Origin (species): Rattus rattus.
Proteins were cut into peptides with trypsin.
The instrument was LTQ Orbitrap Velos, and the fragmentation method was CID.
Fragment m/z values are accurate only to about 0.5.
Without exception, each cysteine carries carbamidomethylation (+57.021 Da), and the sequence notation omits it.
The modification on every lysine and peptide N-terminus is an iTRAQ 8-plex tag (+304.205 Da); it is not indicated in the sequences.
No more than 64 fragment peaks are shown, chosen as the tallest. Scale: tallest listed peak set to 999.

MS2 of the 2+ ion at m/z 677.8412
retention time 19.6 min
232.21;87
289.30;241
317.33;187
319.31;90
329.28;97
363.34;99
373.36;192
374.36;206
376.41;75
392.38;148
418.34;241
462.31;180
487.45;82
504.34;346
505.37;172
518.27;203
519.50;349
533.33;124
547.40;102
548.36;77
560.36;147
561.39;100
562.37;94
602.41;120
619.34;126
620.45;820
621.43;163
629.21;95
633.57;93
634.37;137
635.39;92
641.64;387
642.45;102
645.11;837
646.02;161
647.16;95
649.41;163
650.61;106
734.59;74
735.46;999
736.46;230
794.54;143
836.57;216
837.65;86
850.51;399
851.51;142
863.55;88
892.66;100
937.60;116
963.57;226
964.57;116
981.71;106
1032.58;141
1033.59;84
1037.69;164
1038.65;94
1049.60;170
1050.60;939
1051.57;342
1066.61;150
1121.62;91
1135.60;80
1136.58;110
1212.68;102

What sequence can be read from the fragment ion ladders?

The neutral mass of the precursor (m/z 677.8412, 2+) is 1353.668 Da.

The y series is read from the C-terminus and starts from water plus a proton (19.018):
y2 232.21: +213.19 = possibly G + R, or N + V (order not shown)
y3 289.30: +57.09 = G
y4 418.34: +129.04 = E
y5 547.40: +129.06 = E
y6 634.37: +86.97 = S
y7 735.46: +101.09 = T
y8 850.51: +115.05 = D
y9 963.57: +113.06 = L/I
Spacing between the final y ion and MH+: 391.11 = S with the terminal +304.21

b ladder (N-terminus first), start = proton (1.007):
b1 392.38: +391.37 = S with the terminal +304.21
b3 620.45: +228.07 = possibly D + L/I, or E + V, or M + P, or N + N (order not shown)
b? 937.60: +317.15 = possibly M + W (order not shown)
b? 1066.61: +129.01 = E
MH+ minus water minus the last b ion: 270.05 = possibly N + R (order not shown)

Combined: SLDTSEEG<213.19>. These steps give only the mass of each gap. Leu and Ile weigh the same, so both are written L.

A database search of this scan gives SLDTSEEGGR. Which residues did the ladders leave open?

213.19 Da is GR, whose residues add up to 213.123.
Calculated mass 1353.668 Da; observed 1353.668 Da.

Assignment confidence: near certain, 99%
Peak labels: 232.21 y2, 289.30 y3, 418.34 y4, 547.40 y5, 634.37 y6, 735.46 y7, 850.51 y8, 963.57 y9, 392.38 b1, 620.45 b3, 937.60 b6, 1066.61 b7, 487.45 b2-H2O, 602.41 b3-H2O, 621.43 b3 M+1, 736.46 y7 M+1, 851.51 y8 M+1, 964.57 y9 M+1